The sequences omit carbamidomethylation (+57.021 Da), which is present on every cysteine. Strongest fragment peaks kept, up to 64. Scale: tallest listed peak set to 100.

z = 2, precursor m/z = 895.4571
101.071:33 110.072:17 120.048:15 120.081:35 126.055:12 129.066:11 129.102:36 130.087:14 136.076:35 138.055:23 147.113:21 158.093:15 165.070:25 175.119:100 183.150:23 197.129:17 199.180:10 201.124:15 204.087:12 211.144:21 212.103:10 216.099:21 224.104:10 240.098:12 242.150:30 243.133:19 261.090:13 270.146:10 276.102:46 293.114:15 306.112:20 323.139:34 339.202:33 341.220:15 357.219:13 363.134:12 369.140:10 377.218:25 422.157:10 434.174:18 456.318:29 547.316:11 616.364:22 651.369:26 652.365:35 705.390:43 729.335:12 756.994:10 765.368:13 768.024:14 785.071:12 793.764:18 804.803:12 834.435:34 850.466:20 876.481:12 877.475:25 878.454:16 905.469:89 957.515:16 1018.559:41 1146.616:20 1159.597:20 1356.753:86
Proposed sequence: ASM[+15.9949]QPIQIAEGTGITTR
Assignment confidence: confident, 99%
Mods: oxidation on M3
Theoretical neutral mass: 1788.9040 Da
Error: -2.4 ppm
Share of listed intensity explained: 42%
Cleavages seen: 10 of 16
From protein: Nuclear mitotic apparatus protein 1 (NUMA1, Q14980)
Location: 1968-1984
Observed mass: 1788.900 Da
Order not shown by the fragments: A1-M3, P5-I6, G11-T12, G13-I14
Peak labels:
101.071 imm(Q)
158.093 y1-NH3
175.119 y1
216.099 GTG internal
306.112 b3
339.202 QPI internal
363.134 SM[+15.9949]Q internal
377.218 y3
434.174 b4
547.316 y5
652.365 PIQIAE internal
705.390 y7
834.435 y8
905.469 y9
1018.559 y10
1146.616 y11
1356.753 y13

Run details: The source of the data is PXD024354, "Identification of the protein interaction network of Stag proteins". Sample: Homo sapiens. Conditions of this sample: strain: HCT116 RAD21-mAID-mClover OsTIR1; material: chromatin-bound protein immunoprecipitate. Protease for the digest: trypsin. Measured on Q Exactive. Fragments with a clear isotope pattern were recalculated as singly charged ions.